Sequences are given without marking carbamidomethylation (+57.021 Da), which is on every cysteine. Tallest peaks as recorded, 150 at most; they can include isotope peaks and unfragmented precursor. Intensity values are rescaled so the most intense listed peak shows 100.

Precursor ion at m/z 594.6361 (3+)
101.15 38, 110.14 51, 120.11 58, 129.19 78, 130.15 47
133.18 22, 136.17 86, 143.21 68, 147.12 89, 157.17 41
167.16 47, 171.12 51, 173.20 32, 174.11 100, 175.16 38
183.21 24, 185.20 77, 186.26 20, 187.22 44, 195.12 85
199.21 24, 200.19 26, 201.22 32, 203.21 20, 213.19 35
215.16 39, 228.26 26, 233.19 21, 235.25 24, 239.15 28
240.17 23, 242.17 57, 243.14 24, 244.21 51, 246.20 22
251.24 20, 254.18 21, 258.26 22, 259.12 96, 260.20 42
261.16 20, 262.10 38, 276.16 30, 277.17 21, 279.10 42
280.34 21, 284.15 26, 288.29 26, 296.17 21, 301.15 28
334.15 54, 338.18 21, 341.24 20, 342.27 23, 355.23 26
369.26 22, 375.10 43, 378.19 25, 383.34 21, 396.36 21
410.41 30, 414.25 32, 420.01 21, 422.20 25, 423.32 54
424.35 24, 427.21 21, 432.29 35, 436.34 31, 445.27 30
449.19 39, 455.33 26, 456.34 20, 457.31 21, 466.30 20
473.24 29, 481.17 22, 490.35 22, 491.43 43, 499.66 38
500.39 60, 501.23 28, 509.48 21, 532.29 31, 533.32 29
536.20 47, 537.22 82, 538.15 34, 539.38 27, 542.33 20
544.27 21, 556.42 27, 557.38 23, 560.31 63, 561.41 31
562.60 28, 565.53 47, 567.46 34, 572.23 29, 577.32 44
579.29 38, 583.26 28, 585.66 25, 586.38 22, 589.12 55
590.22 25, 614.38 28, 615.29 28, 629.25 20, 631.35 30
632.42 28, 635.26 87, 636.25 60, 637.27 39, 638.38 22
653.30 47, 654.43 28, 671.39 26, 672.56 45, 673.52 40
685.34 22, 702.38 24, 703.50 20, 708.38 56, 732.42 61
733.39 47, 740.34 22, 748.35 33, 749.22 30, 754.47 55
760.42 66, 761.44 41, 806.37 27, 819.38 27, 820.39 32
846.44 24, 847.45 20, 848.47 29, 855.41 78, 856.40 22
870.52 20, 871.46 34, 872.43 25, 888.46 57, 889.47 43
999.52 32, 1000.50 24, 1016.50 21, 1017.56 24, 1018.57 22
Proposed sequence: QM[+15.9949]YDVLQQSIHYLK, 99%
Modifications: oxidation on M2
Elemental formula: C80H124N20O24S
Calculated mass: 1780.8818 Da
Measured neutral mass: 1780.886 Da
Order not fixed by the main ion series: Q1-M2, D4-V5, S9-I10
Labelled peaks:
a1: 101.15
Imm-H: 110.14
Imm-Y: 136.17
y1: 147.12
y2-H2O: 242.17
y2: 260.20
b2: 276.16
y3: 423.32
y4-H2O: 542.33
y4: 560.31
y4 M+1: 561.41
y9++: 565.53
b5: 653.30
y11++: 672.56
y6: 760.42
y6 M+1: 761.44
y7: 888.46
y8: 1016.50

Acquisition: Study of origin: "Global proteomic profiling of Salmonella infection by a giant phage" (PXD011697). Sample: Salmonella phage SPN3US. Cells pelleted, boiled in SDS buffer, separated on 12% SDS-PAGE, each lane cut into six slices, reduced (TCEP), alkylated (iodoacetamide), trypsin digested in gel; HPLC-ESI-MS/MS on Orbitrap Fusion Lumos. Sample conditions: material: cells; medium: M9CA medium with glucose. The protease used was trypsin. For these measurements the instrument was Orbitrap Fusion Lumos. Fragment masses are of low resolution, good to about 0.5 m/z.